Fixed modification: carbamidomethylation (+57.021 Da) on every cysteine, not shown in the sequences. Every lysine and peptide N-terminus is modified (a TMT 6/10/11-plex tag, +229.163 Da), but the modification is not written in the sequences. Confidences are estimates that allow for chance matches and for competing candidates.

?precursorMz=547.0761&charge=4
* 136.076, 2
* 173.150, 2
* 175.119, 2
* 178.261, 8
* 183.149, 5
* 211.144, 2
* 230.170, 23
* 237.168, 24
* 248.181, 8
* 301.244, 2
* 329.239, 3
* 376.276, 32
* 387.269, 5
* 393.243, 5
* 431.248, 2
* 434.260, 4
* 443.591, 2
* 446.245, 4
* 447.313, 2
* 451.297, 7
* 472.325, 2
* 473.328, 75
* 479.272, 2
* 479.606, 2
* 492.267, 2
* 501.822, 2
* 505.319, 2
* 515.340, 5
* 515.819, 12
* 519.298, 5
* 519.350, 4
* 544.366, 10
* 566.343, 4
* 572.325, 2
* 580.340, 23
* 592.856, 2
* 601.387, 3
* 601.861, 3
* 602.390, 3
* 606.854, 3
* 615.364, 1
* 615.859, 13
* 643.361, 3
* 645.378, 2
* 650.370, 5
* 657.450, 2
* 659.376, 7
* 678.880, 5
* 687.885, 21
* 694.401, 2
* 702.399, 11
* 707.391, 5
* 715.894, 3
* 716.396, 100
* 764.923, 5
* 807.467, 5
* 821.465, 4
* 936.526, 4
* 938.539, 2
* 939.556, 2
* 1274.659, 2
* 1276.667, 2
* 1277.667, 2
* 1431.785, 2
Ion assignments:
ion	m/z
b10^2+	716.396
y2	473.328
y1	376.276
y2^2+	237.168
tag ion	230.170
b6^2+	580.340
b9^2+	687.885
b7^2+	615.859
b5^2+	515.819
int. SKQE	702.399
y3	544.366
b8^2+	659.376
b4^2+	451.297
b11^2+	764.923
b10-H2O^2+	707.391
b8-H2O^2+	650.370
b9-H2O^2+	678.880
int. PL-CO	183.149
b3^2+	387.269
b12^2+	821.465
b7-H2O^2+	606.854
b1	329.239
int. PL	211.144
b10	1431.785
y4	657.450
a1	301.244
int. KQE	615.364
Ranked matches:
1) VSKQEEASGGPLAPK	secure
Elemental formula: C88[13C]12H168N21[15N]3O29 | Intensity explained: 78% | Bonds covered: 13 of 14 | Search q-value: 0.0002 | Order not fixed by the main ion series: S2-K3

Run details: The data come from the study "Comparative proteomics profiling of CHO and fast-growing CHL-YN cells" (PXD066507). The sample analysed here came from Cricetulus griseus. Digestion was done with trypsin. Fragmentation: HCD; instrument: Orbitrap Fusion Lumos.